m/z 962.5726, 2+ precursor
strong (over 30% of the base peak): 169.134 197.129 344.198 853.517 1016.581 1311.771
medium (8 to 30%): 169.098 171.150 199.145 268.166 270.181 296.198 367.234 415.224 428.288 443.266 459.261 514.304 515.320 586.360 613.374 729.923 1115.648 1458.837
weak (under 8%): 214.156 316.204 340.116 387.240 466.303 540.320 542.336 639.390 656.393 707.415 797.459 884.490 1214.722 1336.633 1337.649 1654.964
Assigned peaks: 428.288 is y4, 515.320 is y5, 586.360 is y6, 853.517 is y9, 1016.581 is y10, 1115.648 is y11, 1214.722 is y12, 1311.771 is y13, 656.393 is y13^2+, 1458.837 is y14, 729.923 is y14^2+, 1654.964 is y16, 199.145 is b2, 270.181 is b3, 367.234 is b4, 466.303 is b5, 613.374 is b6, 171.150 is a2, 169.098 is int AP, 169.134 is int PV-28, 197.129 is int PV, 268.166 is int VAP, 296.198 is int PVV, 344.198 is int PVF, 443.266 is int VFPV, 459.261 is int PVVY, 540.320 is int PVFPV, 639.390 is int PVFPVV
Top hit: VVAPVFPVVYPGIASPAIK (firm, 99%)
Calculated monoisotopic mass: 1923.1234 Da | Bond coverage: 12 of 18

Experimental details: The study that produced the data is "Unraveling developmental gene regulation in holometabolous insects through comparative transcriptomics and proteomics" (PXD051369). Sample organism: Bombyx mori. Sample conditions: material: whole animal; time: pupa, day 3 post-pupation; stage: pupa. The digestion used trypsin. The mass spectrometer used was Orbitrap Exploris 480, with HCD as the fragmentation method.